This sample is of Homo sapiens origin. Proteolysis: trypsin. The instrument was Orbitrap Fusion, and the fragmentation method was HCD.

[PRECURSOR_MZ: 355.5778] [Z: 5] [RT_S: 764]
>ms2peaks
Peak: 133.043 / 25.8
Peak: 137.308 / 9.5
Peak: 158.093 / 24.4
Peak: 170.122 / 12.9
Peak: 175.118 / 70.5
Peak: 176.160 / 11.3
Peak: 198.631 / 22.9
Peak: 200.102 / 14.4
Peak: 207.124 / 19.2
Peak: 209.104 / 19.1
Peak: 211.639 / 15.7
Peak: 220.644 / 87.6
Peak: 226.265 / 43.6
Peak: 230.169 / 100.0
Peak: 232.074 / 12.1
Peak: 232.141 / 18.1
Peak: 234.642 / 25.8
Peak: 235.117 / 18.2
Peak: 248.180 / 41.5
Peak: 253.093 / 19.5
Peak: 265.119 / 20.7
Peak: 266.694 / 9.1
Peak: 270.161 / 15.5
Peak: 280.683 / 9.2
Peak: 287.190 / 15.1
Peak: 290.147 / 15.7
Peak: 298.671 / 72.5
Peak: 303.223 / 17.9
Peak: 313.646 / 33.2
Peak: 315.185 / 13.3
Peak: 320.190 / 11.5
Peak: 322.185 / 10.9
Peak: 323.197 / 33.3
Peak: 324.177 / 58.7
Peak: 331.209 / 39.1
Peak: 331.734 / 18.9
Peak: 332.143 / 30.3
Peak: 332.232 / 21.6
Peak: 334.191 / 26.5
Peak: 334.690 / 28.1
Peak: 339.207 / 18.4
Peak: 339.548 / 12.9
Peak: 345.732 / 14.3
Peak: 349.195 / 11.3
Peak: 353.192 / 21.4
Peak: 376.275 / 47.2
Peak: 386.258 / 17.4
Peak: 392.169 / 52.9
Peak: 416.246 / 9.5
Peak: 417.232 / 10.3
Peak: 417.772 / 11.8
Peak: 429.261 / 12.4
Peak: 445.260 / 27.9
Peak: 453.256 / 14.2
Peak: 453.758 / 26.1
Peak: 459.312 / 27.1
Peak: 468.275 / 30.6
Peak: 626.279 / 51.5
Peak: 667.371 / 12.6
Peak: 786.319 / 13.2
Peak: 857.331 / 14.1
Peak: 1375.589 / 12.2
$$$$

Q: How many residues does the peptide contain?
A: 14 residues.

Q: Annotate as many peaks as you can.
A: 175.118 -> y1+ +R | 232.141 -> y2+ +G | 392.169 -> y3+ +C[+57.0215] | 265.119 -> y4++ +H | 626.279 -> y5+ +P | 313.646 -> y5++ | 786.319 -> y6+ +C[+57.0215] | 332.143 -> y8+++ +HA | 468.275 -> b2+ +[+229.1629]-TH | 234.642 -> b2++ | 270.161 -> b3++ +A | 298.671 -> b4++ +G | 667.371 -> b5+ +A | 334.191 -> b5++ | 158.093 -> y1-NH3+ | 303.223 -> a1+ | 200.102 -> int(AGA) | 322.185 -> int(ALH) | 133.043 -> imm C(cam) | 230.169 -> intact tag

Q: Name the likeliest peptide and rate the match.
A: {"[+229.1629]-THAGALHAC[+57.0215]PHC[+57.0215]GR": 0.99}

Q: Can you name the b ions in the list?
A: b2, b3, b4 and b5.